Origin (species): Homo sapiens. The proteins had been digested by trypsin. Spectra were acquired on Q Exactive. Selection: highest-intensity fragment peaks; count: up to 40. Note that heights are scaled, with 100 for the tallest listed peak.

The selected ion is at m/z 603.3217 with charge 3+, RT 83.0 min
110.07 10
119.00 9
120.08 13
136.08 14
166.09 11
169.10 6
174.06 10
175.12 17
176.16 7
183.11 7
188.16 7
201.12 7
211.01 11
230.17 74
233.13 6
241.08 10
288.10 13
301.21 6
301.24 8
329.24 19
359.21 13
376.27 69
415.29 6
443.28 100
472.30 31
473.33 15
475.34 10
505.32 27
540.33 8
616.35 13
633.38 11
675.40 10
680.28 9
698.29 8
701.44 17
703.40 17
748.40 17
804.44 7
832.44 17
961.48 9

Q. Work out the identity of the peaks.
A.
376.27 y1
505.32 y2
633.38 y3
748.40 y4
329.24 b1
443.28 b2
540.33 b3
703.40 b4
832.44 b5
961.48 b6
616.35 y3-NH3
301.24 a1
415.29 a2
675.40 a4
804.44 a5
136.08 Y immonium
230.17 whole tag

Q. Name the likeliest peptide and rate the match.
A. [TMT6plex]-VNPYEEVDQEK[TMT6plex]
Estimated probability: 0.99

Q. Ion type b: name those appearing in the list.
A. b1, b2, b3, b4, b5 and b6.